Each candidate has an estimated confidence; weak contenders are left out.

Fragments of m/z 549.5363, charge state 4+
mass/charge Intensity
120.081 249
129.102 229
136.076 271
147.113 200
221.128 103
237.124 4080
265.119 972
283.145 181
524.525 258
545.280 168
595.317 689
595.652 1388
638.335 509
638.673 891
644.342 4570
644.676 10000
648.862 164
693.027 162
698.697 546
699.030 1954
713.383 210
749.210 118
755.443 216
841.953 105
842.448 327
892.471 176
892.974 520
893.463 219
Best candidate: TYFTEKEVQQWYKGFIK (99%)
Chemical formula: C106H151N23O28
Calculated monoisotopic mass: 2194.1099 Da
Mass error: +2.8 ppm
Share of listed intensity explained: 82%
Bonds covered: 8 of 16
Organism: Homo sapiens
Neutral mass: 2194.116 Da
Identified fragments: 644.68 -> y15^3+i, 644.34 -> y15^3, 237.12 -> a2, 595.65 -> y14^3+i, 265.12 -> b2, 595.32 -> y14^3, 698.70 -> y16^3, 136.08 -> imm(Y), 120.08 -> imm(F), 129.10 -> y1-H2O, 755.44 -> y6, 713.38 -> y11^2, 147.11 -> y1, 892.47 -> y14^2, 545.28 -> prec-NH3^4, 648.86 -> y10^2, 841.95 -> y13^2

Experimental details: Taxonomy: Homo sapiens. Cleavage enzyme: trypsin. For these spectra the fragmentation method was HCD.